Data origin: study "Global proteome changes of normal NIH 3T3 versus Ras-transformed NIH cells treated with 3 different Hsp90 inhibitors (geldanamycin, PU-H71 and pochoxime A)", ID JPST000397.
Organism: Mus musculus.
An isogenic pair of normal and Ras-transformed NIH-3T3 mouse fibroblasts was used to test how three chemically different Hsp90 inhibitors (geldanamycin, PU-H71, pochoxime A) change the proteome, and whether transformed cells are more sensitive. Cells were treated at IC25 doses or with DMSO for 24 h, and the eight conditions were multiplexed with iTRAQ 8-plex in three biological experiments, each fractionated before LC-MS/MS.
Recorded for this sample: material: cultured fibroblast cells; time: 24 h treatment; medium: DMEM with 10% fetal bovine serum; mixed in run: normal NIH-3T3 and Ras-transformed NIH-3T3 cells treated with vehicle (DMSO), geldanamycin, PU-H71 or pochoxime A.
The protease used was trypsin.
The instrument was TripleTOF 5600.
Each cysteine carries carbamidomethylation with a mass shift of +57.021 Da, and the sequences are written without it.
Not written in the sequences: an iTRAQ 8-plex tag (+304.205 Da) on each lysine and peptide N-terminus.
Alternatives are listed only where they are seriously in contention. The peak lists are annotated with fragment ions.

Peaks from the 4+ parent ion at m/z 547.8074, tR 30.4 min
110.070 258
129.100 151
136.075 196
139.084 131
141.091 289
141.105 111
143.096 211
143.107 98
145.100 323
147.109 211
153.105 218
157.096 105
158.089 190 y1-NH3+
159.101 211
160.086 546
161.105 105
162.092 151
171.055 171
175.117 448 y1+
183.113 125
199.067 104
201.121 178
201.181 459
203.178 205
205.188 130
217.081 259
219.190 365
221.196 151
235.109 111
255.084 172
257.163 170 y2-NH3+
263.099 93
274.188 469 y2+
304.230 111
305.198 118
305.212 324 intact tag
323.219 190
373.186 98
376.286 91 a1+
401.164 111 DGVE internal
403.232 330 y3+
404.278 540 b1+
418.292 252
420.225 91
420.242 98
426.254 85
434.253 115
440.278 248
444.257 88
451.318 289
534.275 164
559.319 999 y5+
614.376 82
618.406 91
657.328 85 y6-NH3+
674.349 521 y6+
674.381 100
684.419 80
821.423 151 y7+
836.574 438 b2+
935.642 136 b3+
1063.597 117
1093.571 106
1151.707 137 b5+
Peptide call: VKVTDTDFDGVEVR (confidence 0.99)
Chemical formula: C82[13C]14H158N24[15N]2O31; Monoisotopic mass: 2187.1997 Da; Mass error: +0.4 ppm; Intensity explained: 38%; Bond coverage: 10 of 13; Protein: Neutral cholesterol ester hydrolase 1 (Nceh1, Q8BLF1); Protein positions: 80-93; Species: Mus musculus; Order not fixed by the main ion series: T4-D5, T6-D7, G10-V11